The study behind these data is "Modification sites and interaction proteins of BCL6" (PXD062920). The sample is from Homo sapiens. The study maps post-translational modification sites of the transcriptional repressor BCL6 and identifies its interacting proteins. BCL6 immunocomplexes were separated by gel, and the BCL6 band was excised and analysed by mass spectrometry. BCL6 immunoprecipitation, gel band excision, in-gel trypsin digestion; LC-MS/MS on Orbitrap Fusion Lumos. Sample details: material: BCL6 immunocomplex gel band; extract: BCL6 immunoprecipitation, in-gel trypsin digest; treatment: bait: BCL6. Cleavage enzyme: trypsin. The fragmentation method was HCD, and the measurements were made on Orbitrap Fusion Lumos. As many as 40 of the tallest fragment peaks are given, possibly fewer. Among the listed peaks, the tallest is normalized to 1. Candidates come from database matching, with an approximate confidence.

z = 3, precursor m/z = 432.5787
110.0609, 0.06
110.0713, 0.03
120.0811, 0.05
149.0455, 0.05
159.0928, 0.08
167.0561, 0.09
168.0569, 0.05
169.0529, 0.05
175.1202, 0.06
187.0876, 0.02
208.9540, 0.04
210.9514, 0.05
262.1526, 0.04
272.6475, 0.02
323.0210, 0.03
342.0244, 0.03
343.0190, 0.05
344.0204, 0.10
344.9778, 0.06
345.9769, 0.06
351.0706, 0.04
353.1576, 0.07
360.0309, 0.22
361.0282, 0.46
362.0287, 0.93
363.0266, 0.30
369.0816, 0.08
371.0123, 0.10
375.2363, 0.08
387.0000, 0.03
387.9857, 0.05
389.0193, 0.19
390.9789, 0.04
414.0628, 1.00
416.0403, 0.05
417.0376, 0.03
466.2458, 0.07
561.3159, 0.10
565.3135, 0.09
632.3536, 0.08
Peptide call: SAHGIVVAWLSR
Chance of being right: 0.90
Mods: none; Monoisotopic mass: 1294.7146 Da; Precursor mass error: -0.3 ppm; Intensity explained: 14%; Cleavages seen: 8 of 11; Residues whose order the peaks leave open: S1-G4
Interpreted peaks: 110.0713 = imm H, 159.0928 = imm W, 175.1202 = y1, 262.1526 = y2, 272.6475 = y4-NH3^2, 353.1576 = b4, 375.2363 = y3, 466.2458 = b5, 561.3159 = y4, 565.3135 = b6, 632.3536 = y5